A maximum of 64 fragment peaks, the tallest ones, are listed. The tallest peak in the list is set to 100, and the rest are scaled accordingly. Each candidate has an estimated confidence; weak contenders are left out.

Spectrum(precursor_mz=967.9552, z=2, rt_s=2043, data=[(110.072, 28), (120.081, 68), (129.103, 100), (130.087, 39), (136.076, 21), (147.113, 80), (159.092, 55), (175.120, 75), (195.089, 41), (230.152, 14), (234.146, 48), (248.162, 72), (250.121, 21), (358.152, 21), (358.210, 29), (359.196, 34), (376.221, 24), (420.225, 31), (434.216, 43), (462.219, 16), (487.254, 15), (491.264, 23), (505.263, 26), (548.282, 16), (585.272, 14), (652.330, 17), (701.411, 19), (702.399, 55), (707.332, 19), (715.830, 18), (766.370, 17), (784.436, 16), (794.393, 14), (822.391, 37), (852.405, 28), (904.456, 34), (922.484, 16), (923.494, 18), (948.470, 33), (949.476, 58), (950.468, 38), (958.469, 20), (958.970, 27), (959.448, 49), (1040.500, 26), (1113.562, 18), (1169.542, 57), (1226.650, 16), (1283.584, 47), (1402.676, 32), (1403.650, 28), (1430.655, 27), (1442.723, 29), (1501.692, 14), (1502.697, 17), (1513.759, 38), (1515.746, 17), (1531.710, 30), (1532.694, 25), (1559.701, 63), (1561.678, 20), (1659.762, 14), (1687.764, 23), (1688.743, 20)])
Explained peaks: {"147.113": "y1 +K", "248.162": "y2 +T", "376.221": "y3 +Q", "505.263": "y4 +E", "652.330": "y5 +F", "766.370": "y6 +N", "1501.692": "y12", "434.216": "b3 +NYR", "822.391": "b6 +PQY", "1040.500": "b8 +FA", "1169.542": "b9 +E", "585.272": "b9^2", "1283.584": "b10 +N", "1430.655": "b11 +F", "715.830": "b11^2", "1559.701": "b12 +E", "1687.764": "b13 +Q", "129.103": "y1-H2O", "130.087": "y1-NH3", "230.152": "y2-H2O", "358.210": "y3-H2O", "359.196": "y3-NH3", "487.254": "y4-H2O", "250.121": "a2", "794.393": "a6", "1531.710": "a12", "1659.762": "a13", "959.448": "parent-NH3^2", "120.081": "immonium F", "136.076": "immonium Y", "1502.697": "y12 M+1"}
Call: NYRPQYFAENFEQTK
Reliability: 99%
Modifications: none; Chemical formula: C88H123N23O27; Theoretical neutral mass: 1933.8959 Da; Mass error: -0.0 ppm; Matched intensity: 52%; Stretches of unproven order: N1-R3, P4-Y6, F7-A8
Likely interfering peptide: RVSAGLAENQSLSEAWSK (2+), giving y2 234.146, y3 420.225, y4 491.264, b8 784.436, b11 1113.562, b12 1226.650, b14 1442.723, b15 1513.759

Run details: The proteins had been digested by trypsin. Fragmentation method: HCD.